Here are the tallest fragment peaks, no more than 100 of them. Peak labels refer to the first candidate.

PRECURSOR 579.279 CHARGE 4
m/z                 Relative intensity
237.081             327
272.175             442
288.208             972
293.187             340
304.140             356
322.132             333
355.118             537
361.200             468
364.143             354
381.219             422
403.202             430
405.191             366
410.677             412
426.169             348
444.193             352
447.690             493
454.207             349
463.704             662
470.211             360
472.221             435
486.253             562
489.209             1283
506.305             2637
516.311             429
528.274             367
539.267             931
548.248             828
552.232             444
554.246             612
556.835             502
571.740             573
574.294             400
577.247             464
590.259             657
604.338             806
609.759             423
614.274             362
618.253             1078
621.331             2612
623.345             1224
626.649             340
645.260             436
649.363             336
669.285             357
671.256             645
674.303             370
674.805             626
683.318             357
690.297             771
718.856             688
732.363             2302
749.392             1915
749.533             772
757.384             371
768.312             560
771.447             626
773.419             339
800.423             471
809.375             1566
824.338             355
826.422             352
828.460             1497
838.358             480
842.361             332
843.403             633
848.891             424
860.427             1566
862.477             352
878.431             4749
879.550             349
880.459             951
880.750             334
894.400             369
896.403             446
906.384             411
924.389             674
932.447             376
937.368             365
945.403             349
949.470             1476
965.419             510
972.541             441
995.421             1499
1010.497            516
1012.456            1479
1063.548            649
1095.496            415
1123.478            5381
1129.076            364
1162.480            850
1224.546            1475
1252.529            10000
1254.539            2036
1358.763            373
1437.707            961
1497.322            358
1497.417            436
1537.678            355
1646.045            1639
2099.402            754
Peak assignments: 489.21 = b10-H2O++, 506.31 = y4, 618.25 = b12-NH3++, 621.33 = y5, 674.30 = b13-H2O++, 674.81 = b13-NH3++, 683.32 = b13++, 690.30 = b7, 732.36 = y6-NH3, 749.39 = y6, 860.43 = y7-H2O, 878.43 = y7, 906.38 = b9-H2O, 924.39 = b9, 932.45 = y8-NH3, 949.47 = y8, 995.42 = b10, 1095.50 = a11, 1123.48 = b11, 1252.53 = b12
Candidate sequences:
* ATGHGEHFSAQELAEQDAFLR | 0.99
Modifications: none | Backbone bonds with an ion: 10 of 20 | Organism: Homo sapiens | Residues whose order the peaks leave open: A1-H7, F8-S9, A18-R21

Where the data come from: This sample is of Homo sapiens origin. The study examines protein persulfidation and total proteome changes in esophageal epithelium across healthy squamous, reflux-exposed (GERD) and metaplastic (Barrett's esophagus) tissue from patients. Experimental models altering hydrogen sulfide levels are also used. Sample details: material: esophageal biopsy. Protein digestion was performed with trypsin. What were the spectra measured on? timsTOF Pro 2.